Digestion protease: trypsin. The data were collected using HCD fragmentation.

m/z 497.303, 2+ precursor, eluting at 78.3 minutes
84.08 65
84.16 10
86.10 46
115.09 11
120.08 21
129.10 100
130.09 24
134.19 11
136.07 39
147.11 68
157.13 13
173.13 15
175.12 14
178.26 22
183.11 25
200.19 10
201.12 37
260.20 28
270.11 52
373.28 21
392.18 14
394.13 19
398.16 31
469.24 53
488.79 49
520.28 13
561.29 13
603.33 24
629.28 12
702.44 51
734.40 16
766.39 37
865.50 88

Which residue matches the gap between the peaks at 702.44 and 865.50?
The observed gap, 163.06, agrees with the residue mass of tyrosine (Y), 163.06.

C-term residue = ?
That is lysine (K).

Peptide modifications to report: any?
No reportable modification.

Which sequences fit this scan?
KYDLTLLK - very strong

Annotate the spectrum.
129.10: y1-H2O
865.50: y7
147.11: y1
84.08: K-NH3 immonium
702.44: y6
488.79: parent-NH3++
86.10: L/I immonium
136.07: Y immonium
260.20: y2
130.09: y1-NH3
373.28: y3
734.40: b6
392.18: int. YDL
520.28: b4

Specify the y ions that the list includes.
y1, y2, y3, y6 and y7.

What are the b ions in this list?
b4 and b6.